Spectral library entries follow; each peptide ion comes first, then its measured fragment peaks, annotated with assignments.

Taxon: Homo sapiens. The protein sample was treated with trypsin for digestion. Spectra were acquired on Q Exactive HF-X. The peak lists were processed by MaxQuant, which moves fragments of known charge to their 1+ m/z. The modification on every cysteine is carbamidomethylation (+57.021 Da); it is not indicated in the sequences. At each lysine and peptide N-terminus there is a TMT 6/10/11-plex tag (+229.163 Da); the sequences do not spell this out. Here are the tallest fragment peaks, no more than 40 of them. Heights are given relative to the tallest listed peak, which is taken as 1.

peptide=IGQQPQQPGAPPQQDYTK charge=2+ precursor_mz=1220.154
226.119 <0.13> int. QP;
230.171 <0.53> whole tag;
315.260 <0.15> a1;
323.172 <0.06> int. PPQ;
337.151 <0.06>;
343.255 <0.19> b1;
354.178 <0.17> int. QQP;
376.277 <0.25> y1;
400.277 <0.13> b2;
451.231 <0.08> int. PQQP;
477.325 <0.16> y2;
500.341 <0.13> a3;
528.336 <0.43> b3;
545.362 <0.16>;
566.258 <0.14> int. PPQQD;
628.399 <0.31> a4;
640.388 <0.42> y3;
656.395 <0.75> b4;
755.416 <0.11> y4;
791.370 <0.05>;
853.512 <0.10> a6;
881.507 <0.20> b6;
883.472 <0.08> y5;
898.533 <0.15>;
981.570 <0.17> a7;
1009.566 <0.38> b7;
1048.514 <0.10>;
1108.587 <0.20> y7;
1163.640 <0.11> b9;
1187.628 <0.09> y8-H2O;
1205.639 <1.00> y8;
1207.663 <0.10>;
1217.649 <0.04> b10-NH3;
1234.676 <0.20> b10;
1276.676 <0.05> y9;
1333.699 <0.05> y10;
1430.750 <0.39> y11;
1541.785 <0.04> y12-NH3;
1783.919 <0.05> y14;
2422.283 <0.05>
Match confidence: firm, 99%

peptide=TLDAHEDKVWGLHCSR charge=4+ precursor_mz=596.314
110.071 <1.00> imm H;
120.081 <0.11>;
158.060 <0.13>;
175.087 <0.68>;
175.119 <0.48> y1;
209.104 <0.12>;
230.171 <0.92> whole tag;
331.219 <0.11> b1;
343.255 <0.17>;
376.277 <0.12>;
399.211 <0.20>;
414.293 <0.25>;
498.280 <0.19>;
542.352 <0.43>;
559.242 <0.19> y4;
559.330 <0.72> b3;
581.317 <0.38>;
613.389 <0.23>;
630.368 <0.34> b4;
645.315 <0.17>;
695.422 <0.11>;
727.432 <0.19>;
729.348 <0.20> y6;
737.407 <0.39>;
767.426 <0.19> b5;
784.454 <0.47>;
801.405 <0.16>;
915.428 <0.17> y7;
1011.497 <0.19> b7;
1034.598 <0.21>;
1037.608 <0.11>;
1092.704 <0.19>;
1368.756 <0.18> b8;
1371.755 <0.13> y9;
1486.782 <0.13> y10;
1615.822 <0.26> y11;
1629.994 <0.28>;
1633.002 <0.21>;
1788.122 <0.66>;
2823.646 <0.13>
Match confidence: good, 95%

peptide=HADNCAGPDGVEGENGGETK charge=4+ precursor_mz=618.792
102.055 <0.35> imm E;
133.043 <0.14> imm C(cam);
159.077 <0.09> int. AD-CO;
172.072 <0.09> int. NG;
187.072 <0.22> int. AD;
213.087 <0.22> int. PD;
230.171 <0.40> whole tag;
246.157 <0.08>;
270.110 <0.60> int. GPD;
295.105 <0.08>;
323.172 <0.15>;
327.131 <0.22> int. GPDG;
341.183 <0.12>;
367.230 <0.19> b1;
376.277 <0.76> y1;
380.194 <0.08>;
398.204 <0.13>;
438.267 <0.09> b2;
477.325 <1.00> y2;
553.294 <0.36> b3;
588.356 <0.12> y3-H2O;
606.368 <0.22> y3;
663.389 <0.26> y4;
667.338 <0.56> b4;
684.364 <0.19>;
702.400 <0.08> y5-H2O;
720.411 <0.26> y5;
736.359 <0.65>;
782.347 <0.10>;
799.374 <0.42> a5;
807.396 <0.27>;
827.369 <0.65> b5;
834.455 <0.08> y6;
870.411 <0.11> a6;
898.406 <0.56> b6;
955.428 <0.81> b7;
1167.508 <0.40> b9;
1224.530 <0.39> b10;
1236.731 <0.15>;
1854.025 <0.10>
Match confidence: firm, 99%